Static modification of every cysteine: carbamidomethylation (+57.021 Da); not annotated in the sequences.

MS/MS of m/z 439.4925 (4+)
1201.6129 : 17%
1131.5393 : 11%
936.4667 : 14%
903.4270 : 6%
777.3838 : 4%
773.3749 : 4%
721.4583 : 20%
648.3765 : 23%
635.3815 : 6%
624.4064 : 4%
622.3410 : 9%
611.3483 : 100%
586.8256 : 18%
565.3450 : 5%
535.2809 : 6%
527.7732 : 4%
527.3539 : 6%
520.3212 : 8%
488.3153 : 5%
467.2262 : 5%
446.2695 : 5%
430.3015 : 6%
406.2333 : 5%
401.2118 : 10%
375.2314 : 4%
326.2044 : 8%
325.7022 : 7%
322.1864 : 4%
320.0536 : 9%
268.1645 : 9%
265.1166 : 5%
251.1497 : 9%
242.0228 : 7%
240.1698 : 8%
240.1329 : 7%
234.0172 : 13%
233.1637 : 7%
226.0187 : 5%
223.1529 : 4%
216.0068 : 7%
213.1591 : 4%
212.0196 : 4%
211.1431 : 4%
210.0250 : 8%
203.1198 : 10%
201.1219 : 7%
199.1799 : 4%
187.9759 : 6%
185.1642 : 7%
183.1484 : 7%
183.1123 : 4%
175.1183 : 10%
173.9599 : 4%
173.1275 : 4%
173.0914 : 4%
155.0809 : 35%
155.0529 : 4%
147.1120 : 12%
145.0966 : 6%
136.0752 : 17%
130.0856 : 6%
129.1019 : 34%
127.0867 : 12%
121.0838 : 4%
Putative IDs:
* HLESFYEKPPPGLIK, near certain
Modified residues: none
Theoretical neutral mass: 1753.9403 Da
Precursor error: +0.3 ppm
Matched intensity: 21%
Cleavages seen: 7 of 14
Measured neutral mass: 1753.941 Da
Peak identities:
147.11 y1+ +K
430.30 y4+ +GLI
527.35 y5+ +P
624.41 y6+ +P
721.46 y7+ +P
251.15 b2+ +HL
467.23 b4+ +ES
1131.54 b9+
129.10 y1-H2O+
130.09 y1-NH3+
223.15 a2+
136.08 imm Y

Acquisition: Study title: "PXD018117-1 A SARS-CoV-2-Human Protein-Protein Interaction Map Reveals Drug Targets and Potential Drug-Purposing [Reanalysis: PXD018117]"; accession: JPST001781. The peptides result from digestion with trypsin. Instrument = Q Exactive Plus.